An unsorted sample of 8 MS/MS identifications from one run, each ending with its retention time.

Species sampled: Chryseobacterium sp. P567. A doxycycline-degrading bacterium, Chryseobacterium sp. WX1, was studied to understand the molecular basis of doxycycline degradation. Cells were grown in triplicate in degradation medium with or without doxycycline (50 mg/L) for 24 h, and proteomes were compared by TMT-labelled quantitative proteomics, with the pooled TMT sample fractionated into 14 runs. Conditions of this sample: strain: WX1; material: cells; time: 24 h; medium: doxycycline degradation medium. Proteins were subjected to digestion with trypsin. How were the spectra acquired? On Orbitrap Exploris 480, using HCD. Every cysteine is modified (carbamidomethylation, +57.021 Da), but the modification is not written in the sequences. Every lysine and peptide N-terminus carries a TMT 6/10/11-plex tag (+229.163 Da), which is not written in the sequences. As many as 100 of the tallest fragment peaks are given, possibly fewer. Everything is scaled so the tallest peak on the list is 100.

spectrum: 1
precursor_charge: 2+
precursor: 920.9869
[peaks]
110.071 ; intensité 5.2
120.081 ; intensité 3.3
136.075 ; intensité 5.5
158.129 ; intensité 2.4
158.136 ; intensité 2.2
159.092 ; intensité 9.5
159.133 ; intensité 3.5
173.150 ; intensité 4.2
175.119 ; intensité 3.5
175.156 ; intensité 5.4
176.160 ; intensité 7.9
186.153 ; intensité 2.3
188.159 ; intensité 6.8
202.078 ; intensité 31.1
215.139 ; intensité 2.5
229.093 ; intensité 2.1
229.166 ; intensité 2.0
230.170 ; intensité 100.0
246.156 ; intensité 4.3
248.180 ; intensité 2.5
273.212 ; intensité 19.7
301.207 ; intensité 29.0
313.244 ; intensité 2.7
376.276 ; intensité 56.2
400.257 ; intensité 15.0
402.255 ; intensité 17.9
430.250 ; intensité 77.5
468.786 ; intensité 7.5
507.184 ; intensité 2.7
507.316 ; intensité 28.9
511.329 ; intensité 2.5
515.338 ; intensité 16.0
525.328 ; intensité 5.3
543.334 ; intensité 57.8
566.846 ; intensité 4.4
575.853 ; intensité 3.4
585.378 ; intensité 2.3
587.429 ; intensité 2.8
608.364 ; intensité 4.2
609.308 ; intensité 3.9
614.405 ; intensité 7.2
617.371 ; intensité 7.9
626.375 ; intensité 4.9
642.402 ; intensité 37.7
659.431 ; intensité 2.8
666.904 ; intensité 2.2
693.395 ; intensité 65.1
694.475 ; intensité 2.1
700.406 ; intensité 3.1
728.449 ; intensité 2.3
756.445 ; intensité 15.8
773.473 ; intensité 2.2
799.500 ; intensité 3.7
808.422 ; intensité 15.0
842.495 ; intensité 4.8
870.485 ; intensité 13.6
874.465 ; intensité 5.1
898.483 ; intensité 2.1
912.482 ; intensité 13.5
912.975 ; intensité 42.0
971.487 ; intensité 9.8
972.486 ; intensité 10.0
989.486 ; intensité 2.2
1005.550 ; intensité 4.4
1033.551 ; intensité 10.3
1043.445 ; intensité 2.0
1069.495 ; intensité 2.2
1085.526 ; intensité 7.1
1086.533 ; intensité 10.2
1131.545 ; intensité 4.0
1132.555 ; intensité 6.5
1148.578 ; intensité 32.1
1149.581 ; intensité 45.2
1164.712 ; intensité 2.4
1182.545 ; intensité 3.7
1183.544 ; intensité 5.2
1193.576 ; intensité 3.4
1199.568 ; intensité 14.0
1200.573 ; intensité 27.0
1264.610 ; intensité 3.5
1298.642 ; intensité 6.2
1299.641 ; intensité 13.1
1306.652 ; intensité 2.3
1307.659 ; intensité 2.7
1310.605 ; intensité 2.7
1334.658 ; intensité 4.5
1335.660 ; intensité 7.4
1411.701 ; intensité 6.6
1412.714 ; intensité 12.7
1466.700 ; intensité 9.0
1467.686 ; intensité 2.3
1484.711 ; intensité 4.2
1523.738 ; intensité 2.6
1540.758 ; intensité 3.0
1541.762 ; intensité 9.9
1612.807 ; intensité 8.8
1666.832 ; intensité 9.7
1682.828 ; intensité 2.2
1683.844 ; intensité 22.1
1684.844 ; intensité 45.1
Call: AELVNNYDWMK, 99%
Peak labels: 136.075 immonium Y; 159.092 immonium W; 229.093 NN internal; 230.170 whole tag; 273.212 a1; 301.207 b1; 376.276 y1; 402.255 a2; 430.250 b2; 507.184 NNYD internal; 507.316 y2; 515.338 a3; 525.328 b3-H2O; 543.334 b3; 614.405 a4; 642.402 b4; 693.395 y3; 728.449 a5; 756.445 b5; 808.422 y4; 842.495 a6; 870.485 b6; 912.482 precursor-NH3++; 971.487 y5; 972.486 y5 isotope; 1005.550 a7; 1033.551 b7; 1085.526 y6; 1131.545 b8-NH3; 1148.578 b8; 1149.581 b8 isotope; 1182.545 y7-NH3; 1183.544 y7-NH3 isotope; 1199.568 y7; 1298.642 y8; 1334.658 b9; 1523.738 y10-NH3; 1540.758 y10
Recorded at 36.5 min

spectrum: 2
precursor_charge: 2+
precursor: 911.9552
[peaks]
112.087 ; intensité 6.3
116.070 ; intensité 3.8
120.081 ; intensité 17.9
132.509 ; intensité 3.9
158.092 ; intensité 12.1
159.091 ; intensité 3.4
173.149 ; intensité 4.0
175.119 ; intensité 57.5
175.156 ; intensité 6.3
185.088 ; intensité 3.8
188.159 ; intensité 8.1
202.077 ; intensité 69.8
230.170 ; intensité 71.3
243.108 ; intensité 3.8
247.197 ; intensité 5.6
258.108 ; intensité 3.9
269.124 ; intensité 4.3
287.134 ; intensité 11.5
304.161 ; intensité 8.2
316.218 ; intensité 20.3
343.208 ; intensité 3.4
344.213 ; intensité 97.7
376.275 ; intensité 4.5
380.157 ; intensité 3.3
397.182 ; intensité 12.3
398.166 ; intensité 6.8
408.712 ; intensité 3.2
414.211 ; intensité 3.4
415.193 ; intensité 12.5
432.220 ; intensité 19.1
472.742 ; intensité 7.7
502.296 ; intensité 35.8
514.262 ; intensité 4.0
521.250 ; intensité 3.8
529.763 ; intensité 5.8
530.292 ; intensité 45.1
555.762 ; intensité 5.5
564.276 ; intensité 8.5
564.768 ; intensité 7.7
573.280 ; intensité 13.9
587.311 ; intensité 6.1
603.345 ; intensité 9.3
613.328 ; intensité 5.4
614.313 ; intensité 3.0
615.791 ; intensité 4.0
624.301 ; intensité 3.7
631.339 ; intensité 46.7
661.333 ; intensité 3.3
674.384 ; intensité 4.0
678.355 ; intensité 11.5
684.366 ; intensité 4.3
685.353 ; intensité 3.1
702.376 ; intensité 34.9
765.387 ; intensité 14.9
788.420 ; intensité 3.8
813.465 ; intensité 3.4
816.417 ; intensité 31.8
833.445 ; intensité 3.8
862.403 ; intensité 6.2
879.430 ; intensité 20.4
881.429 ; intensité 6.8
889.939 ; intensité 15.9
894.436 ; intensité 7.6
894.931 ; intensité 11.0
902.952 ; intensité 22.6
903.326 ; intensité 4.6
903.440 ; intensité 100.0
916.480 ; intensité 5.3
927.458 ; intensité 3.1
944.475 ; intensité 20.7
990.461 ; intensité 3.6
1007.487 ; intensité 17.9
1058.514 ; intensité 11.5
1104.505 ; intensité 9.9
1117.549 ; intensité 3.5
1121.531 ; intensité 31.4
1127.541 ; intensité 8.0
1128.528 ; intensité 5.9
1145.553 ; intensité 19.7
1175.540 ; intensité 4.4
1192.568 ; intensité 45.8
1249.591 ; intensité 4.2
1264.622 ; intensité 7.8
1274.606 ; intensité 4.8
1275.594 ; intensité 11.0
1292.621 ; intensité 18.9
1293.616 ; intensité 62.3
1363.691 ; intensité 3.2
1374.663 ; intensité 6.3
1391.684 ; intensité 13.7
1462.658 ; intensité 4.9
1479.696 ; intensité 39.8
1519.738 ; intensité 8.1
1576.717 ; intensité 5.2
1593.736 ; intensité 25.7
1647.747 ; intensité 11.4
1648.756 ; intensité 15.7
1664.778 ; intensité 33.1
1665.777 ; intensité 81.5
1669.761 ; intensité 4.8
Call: NWTANQNSFVQER, 99%
Peak labels: 112.087 immonium R-NH3; 120.081 immonium F; 158.092 y1-NH3; 159.091 immonium W; 175.119 y1; 230.170 whole tag; 243.108 NQ internal; 258.108 QE internal; 287.134 y2-NH3; 304.161 y2; 316.218 a1; 344.213 b1; 414.211 y3-H2O; 415.193 y3-NH3; 432.220 y3; 502.296 a2; 514.262 y4-NH3; 530.292 b2; 603.345 a3; 613.328 b3-H2O; 614.313 b3-NH3; 631.339 b3; 661.333 y5-NH3; 674.384 a4; 678.355 y5; 684.366 b4-H2O; 685.353 b4-NH3; 702.376 b4; 765.387 y6; 788.420 a5; 816.417 b5; 862.403 y7-NH3; 879.430 y7; 902.952 precursor-H2O++; 903.440 precursor-NH3++; 916.480 a6; 927.458 b6-NH3; 944.475 b6; 990.461 y8-NH3; 1007.487 y8; 1058.514 b7; 1104.505 y9-NH3; 1117.549 a8; 1121.531 y9; 1127.541 b8-H2O; 1128.528 b8-NH3; 1145.553 b8; 1175.540 y10-NH3; 1192.568 y10; 1264.622 a9; 1274.606 b9-H2O; 1275.594 b9-NH3; 1292.621 b9; 1293.616 y11; 1363.691 a10; 1374.663 b10-NH3; 1391.684 b10; 1462.658 y12-NH3; 1479.696 y12; 1519.738 b11
Recorded at 26.3 min

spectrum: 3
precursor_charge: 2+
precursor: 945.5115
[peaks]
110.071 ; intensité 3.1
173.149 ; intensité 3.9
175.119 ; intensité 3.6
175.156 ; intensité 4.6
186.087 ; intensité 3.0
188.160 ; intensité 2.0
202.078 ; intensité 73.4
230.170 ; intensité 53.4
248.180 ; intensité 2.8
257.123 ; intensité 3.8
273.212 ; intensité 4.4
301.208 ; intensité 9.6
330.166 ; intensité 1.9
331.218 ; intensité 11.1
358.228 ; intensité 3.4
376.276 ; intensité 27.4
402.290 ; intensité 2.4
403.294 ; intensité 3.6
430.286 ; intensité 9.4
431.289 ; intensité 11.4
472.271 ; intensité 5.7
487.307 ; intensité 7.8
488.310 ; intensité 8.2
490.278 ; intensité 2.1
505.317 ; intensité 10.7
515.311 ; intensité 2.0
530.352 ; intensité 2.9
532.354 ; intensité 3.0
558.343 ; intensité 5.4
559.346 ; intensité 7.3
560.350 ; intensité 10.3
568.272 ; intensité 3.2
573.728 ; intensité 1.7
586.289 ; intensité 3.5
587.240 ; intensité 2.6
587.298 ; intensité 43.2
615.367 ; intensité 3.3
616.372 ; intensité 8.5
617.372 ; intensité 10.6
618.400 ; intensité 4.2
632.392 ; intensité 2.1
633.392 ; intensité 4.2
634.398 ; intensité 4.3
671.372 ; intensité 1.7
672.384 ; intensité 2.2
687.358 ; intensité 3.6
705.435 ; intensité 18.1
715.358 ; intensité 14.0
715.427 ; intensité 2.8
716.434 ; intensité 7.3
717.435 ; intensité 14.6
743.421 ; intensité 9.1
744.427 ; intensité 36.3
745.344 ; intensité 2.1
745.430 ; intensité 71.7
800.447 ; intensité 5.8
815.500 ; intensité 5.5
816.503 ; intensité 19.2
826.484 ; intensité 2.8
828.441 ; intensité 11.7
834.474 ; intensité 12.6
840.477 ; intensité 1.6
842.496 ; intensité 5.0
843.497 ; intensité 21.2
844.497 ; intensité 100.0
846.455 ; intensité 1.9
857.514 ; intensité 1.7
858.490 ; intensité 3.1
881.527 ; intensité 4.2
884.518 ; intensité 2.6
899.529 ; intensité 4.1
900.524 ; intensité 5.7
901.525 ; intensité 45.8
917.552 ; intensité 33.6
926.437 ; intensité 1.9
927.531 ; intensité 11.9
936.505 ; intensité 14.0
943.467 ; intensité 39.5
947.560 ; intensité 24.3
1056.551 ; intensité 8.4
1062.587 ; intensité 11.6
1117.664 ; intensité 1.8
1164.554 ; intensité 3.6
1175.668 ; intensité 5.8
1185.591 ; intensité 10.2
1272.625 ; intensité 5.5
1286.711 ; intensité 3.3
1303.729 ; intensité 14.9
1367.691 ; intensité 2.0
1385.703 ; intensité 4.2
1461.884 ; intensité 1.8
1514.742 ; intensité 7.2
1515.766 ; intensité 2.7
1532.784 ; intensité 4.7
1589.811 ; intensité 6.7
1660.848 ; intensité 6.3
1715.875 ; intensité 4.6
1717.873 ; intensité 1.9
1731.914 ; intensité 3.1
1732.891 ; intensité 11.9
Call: AGNDQIDIESLEK, 99%
Peak labels: 230.170 whole tag; 273.212 a1; 301.208 b1; 330.166 IES internal; 358.228 b2; 376.276 y1; 472.271 b3; 487.307 y2-H2O; 505.317 y2; 587.298 b4; 618.400 y3; 687.358 a5; 705.435 y4; 715.358 b5; 800.447 a6; 828.441 b6; 834.474 y5; 926.437 b7-NH3; 936.505 precursor-H2O++; 943.467 b7; 947.560 y6; 1056.551 b8; 1062.587 y7; 1175.668 y8; 1185.591 b9; 1272.625 b10; 1286.711 y9-NH3; 1303.729 y9; 1367.691 b11-H2O; 1385.703 b11; 1514.742 b12; 1515.766 y11-NH3; 1532.784 y11; 1589.811 y12
Recorded at 33.1 min

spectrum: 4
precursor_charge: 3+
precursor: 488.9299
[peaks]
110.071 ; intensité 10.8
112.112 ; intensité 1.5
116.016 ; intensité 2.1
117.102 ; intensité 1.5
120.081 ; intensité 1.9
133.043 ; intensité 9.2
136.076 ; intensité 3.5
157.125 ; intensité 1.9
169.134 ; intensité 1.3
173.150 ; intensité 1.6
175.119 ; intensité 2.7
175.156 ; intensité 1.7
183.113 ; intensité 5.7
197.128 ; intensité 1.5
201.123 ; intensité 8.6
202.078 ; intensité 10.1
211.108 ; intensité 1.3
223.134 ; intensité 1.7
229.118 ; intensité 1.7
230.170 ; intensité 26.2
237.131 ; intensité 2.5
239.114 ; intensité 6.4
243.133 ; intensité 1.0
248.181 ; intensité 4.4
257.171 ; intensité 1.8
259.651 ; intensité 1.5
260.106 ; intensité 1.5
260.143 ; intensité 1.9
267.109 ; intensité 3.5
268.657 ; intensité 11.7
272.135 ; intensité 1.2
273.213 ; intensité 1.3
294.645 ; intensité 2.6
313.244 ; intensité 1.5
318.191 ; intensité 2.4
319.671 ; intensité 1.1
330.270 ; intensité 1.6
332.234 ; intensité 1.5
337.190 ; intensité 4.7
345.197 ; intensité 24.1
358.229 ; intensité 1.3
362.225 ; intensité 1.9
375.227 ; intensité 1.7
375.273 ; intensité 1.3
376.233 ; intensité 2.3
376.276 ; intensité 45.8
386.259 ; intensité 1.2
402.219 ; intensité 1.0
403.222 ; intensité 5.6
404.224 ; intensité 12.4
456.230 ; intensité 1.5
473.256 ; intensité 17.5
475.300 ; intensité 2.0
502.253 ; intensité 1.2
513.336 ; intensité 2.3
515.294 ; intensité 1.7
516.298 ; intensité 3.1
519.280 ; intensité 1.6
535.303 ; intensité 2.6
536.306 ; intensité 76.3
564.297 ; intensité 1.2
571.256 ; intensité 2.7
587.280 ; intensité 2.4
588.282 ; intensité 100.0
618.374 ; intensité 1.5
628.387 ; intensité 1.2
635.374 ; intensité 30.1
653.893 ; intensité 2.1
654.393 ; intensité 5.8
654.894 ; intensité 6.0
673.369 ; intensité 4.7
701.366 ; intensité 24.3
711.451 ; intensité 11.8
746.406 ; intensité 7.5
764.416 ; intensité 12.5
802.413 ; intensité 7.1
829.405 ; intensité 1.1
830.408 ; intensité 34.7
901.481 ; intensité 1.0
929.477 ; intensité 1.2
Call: DQDIEVCK, 99%
Peak labels: 133.043 immonium C(cam); 201.123 DI-CO internal; 229.118 DI internal; 230.170 whole tag; 243.133 IE internal; 260.106 VC internal; 260.143 y2-NH3++; 268.657 y2++; 318.191 y3++; 345.197 b1; 376.276 y1; 456.230 b2-NH3; 473.256 b2; 519.280 y2-NH3; 536.306 y2; 571.256 b3-NH3; 588.282 b3; 635.374 y3; 673.369 a4; 701.366 b4; 746.406 y4-H2O; 764.416 y4; 802.413 a5; 830.408 b5; 901.481 a6; 929.477 b6
Recorded at 22.4 min

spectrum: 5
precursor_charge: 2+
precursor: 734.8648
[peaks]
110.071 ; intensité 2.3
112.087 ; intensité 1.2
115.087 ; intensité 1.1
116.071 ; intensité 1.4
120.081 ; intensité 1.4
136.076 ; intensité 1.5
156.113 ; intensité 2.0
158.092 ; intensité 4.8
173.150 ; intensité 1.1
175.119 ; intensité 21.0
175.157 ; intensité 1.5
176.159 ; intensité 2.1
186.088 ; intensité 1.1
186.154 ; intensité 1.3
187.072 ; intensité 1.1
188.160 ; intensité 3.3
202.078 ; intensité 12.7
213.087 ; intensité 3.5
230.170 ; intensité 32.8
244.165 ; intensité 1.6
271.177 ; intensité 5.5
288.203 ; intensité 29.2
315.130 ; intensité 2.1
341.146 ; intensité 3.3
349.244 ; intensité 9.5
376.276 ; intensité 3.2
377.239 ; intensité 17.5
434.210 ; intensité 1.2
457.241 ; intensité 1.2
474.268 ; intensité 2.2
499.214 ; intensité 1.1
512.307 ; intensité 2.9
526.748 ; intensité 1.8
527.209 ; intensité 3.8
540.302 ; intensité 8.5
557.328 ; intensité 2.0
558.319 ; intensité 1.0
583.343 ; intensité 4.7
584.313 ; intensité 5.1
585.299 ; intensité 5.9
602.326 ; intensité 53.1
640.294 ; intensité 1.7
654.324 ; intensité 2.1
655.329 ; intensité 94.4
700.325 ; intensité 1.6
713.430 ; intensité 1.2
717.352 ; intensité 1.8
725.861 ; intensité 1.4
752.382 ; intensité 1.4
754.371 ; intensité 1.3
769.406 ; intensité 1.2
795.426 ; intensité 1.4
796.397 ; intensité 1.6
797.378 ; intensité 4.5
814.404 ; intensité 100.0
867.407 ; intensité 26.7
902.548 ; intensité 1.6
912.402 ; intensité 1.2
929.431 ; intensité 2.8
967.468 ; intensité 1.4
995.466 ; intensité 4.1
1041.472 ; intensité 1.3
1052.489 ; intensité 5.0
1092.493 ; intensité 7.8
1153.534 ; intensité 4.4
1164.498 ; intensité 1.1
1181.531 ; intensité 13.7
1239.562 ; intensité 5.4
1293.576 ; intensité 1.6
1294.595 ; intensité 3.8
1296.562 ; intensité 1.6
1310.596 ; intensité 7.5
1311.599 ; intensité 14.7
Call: FYDPDQGEIR, 99%
Peak labels: 112.087 immonium R-NH3; 120.081 immonium F; 136.076 immonium Y; 158.092 y1-NH3; 175.119 y1; 186.088 QG internal; 187.072 GE internal; 213.087 DP internal; 230.170 whole tag; 271.177 y2-NH3; 288.203 y2; 315.130 QGE internal; 341.146 PDQ internal; 349.244 a1; 377.239 b1; 457.241 y4-NH3; 474.268 y4; 512.307 a2; 527.209 PDQGE internal; 540.302 b2; 584.313 y5-H2O; 585.299 y5-NH3; 602.326 y5; 640.294 PDQGEI internal; 655.329 b3; 700.325 y6-NH3; 717.352 y6; 725.861 precursor-H2O++; 752.382 b4; 796.397 y7-H2O; 797.378 y7-NH3; 814.404 y7; 867.407 b5; 912.402 y8-NH3; 929.431 y8; 967.468 a6; 995.466 b6; 1052.489 b7; 1092.493 y9; 1153.534 a8; 1164.498 b8-NH3; 1181.531 b8
Recorded at 27.1 min

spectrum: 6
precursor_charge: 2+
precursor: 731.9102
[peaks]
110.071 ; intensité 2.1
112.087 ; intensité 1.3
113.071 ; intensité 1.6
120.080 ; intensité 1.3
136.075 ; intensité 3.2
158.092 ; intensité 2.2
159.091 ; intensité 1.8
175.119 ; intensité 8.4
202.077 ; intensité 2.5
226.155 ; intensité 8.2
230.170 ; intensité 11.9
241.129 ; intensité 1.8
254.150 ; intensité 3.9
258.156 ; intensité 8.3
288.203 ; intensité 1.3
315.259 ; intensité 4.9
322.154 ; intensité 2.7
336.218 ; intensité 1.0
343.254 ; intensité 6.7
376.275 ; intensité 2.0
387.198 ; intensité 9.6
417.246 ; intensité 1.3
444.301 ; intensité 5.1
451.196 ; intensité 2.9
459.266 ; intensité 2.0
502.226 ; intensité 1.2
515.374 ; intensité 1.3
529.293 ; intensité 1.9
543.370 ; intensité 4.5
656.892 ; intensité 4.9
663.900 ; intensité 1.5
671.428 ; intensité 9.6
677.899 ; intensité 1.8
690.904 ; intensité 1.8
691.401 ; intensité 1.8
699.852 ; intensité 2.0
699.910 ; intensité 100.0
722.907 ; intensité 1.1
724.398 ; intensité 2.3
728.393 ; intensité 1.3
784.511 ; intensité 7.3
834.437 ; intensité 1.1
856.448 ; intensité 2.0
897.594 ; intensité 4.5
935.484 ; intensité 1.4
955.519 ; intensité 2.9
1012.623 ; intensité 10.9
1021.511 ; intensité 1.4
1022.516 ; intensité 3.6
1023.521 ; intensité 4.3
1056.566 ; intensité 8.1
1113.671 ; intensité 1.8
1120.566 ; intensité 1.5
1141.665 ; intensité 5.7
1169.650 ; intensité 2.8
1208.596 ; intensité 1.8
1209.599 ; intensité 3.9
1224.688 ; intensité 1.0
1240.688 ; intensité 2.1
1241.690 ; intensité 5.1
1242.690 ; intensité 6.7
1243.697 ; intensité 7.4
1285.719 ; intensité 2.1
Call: LTVQLLDEM[Oxidation]R, 99%
Peak labels: 112.087 immonium R-NH3; 158.092 y1-NH3; 175.119 y1; 230.170 whole tag; 258.156 y2-CH4SO; 315.259 a1; 322.154 y2; 343.254 b1; 387.198 y3-CH4SO; 444.301 b2; 451.196 y3; 502.226 y4-CH4SO; 515.374 a3; 543.370 b3; 671.428 b4; 699.910 precursor-CH4SO++; 722.907 precursor-H2O++; 728.393 y6-CH4SO; 784.511 b5; 856.448 y7-CH4SO; 897.594 b6; 955.519 y8-CH4SO; 1012.623 b7; 1056.566 y9-CH4SO; 1113.671 a8; 1120.566 y9; 1141.665 b8
Recorded at 34.7 min

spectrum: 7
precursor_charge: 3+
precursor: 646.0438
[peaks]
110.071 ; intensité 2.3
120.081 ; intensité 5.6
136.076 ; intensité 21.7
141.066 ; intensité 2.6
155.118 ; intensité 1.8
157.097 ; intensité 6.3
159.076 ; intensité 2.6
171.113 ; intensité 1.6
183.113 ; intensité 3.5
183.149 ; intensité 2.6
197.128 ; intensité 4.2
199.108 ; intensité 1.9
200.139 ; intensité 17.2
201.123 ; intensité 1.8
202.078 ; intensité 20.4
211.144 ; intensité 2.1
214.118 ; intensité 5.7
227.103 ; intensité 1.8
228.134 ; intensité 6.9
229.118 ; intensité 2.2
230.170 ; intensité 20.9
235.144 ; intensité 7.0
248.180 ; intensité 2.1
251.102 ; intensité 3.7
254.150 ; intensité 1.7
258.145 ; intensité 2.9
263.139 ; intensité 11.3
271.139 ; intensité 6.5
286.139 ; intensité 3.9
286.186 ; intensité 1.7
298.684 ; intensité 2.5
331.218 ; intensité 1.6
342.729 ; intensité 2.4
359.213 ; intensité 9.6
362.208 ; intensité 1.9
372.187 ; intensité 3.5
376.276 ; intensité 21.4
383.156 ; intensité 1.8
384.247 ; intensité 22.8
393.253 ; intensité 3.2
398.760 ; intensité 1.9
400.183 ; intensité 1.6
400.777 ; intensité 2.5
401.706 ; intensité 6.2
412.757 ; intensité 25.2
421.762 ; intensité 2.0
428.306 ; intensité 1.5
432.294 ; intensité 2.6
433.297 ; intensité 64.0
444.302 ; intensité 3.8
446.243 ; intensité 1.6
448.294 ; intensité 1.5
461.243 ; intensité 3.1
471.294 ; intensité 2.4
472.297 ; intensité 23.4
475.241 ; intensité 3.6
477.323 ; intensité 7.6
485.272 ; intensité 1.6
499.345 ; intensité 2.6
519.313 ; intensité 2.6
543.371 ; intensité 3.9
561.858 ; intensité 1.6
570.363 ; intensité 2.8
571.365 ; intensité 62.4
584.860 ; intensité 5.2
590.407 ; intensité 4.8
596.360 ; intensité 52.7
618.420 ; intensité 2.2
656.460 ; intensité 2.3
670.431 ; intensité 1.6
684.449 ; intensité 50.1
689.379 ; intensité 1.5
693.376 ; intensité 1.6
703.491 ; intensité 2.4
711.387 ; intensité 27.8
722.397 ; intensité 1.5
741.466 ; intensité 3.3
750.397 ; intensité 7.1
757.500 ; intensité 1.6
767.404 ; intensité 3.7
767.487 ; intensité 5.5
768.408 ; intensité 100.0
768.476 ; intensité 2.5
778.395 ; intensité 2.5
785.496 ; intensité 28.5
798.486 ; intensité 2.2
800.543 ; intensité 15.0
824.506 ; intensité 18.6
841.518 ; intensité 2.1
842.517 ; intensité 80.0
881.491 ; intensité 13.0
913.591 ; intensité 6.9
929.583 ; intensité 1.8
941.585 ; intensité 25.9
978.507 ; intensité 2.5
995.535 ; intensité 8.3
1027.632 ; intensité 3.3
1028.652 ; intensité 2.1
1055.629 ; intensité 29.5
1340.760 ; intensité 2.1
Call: EIVLTGVNIGDYGK, 99%
Peak labels: 136.076 immonium Y; 141.066 TG-H2O internal; 157.097 GV internal; 159.076 TG internal; 171.113 IG internal; 200.139 NI-CO internal; 214.118 VN internal; 228.134 NI internal; 230.170 whole tag; 258.145 TGV internal; 271.139 GVN internal; 286.139 IGD internal; 298.684 y3++; 331.218 a1; 359.213 b1; 372.187 TGVN internal; 376.276 y1; 400.183 NIGD internal; 433.297 y2; 444.302 a2; 472.297 b2; 543.371 a3; 571.365 b3; 596.360 y3; 684.449 b4; 693.376 y4-H2O; 711.387 y4; 750.397 y5-H2O; 757.500 a5; 767.487 b5-H2O; 768.408 y5; 785.496 b5; 824.506 b6-H2O; 842.517 b6; 881.491 y6; 913.591 a7; 941.585 b7; 978.507 y7-NH3; 995.535 y7; 1027.632 a8; 1055.629 b8; 1340.760 b11
Recorded at 38.4 min

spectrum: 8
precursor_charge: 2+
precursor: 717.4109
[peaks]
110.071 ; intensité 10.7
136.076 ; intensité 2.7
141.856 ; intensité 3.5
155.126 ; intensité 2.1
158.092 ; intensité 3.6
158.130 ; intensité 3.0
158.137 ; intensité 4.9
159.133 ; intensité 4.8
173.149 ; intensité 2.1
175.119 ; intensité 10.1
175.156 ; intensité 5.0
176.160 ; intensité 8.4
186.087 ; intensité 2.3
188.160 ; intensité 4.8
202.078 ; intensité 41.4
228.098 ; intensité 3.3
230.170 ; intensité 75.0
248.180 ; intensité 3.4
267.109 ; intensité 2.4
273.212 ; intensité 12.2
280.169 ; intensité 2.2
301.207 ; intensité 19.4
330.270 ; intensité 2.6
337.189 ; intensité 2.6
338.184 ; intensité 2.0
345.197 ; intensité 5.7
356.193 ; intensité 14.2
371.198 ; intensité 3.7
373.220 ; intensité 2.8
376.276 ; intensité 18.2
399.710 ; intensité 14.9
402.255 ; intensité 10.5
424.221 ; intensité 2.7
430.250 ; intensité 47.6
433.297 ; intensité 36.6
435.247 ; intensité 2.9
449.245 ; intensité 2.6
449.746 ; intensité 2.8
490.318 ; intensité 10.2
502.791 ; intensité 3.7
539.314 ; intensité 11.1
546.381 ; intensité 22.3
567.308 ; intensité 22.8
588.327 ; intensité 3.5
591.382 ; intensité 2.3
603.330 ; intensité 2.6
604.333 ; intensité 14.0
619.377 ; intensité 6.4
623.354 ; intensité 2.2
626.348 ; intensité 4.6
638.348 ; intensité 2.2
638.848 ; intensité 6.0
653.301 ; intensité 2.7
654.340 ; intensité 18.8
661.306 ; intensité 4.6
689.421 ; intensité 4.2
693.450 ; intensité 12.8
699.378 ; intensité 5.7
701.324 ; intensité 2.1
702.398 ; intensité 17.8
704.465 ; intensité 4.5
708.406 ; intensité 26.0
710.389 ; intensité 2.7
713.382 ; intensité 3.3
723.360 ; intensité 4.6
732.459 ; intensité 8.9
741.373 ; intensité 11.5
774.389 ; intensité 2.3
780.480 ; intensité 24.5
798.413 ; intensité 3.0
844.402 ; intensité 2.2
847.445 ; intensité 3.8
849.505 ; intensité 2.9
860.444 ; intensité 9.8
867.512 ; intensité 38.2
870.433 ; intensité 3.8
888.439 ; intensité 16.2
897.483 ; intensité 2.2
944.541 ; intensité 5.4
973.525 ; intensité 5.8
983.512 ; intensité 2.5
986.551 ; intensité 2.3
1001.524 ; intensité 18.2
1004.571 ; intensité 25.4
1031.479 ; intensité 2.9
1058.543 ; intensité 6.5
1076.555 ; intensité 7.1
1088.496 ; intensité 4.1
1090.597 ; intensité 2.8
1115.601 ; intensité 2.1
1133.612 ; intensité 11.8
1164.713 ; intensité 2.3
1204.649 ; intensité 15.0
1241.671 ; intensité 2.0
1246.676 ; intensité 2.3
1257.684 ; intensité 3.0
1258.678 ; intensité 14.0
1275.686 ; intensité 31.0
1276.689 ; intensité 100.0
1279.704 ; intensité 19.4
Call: AEHSSFLGK, 99%
Peak labels: 110.071 immonium H; 230.170 whole tag; 267.109 EH internal; 273.212 a1; 301.207 b1; 376.276 y1; 402.255 a2; 430.250 b2; 433.297 y2; 502.791 y7++; 539.314 a3; 546.381 y3; 567.308 b3; 626.348 a4; 654.340 b4; 693.450 y4; 708.406 precursor-H2O++; 713.382 a5; 723.360 b5-H2O; 741.373 b5; 780.480 y5; 849.505 y6-H2O; 860.444 a6; 867.512 y6; 870.433 b6-H2O; 888.439 b6; 973.525 a7; 983.512 b7-H2O; 1001.524 b7; 1004.571 y7; 1058.543 b8; 1115.601 y8-H2O; 1133.612 y8
Recorded at 22.1 min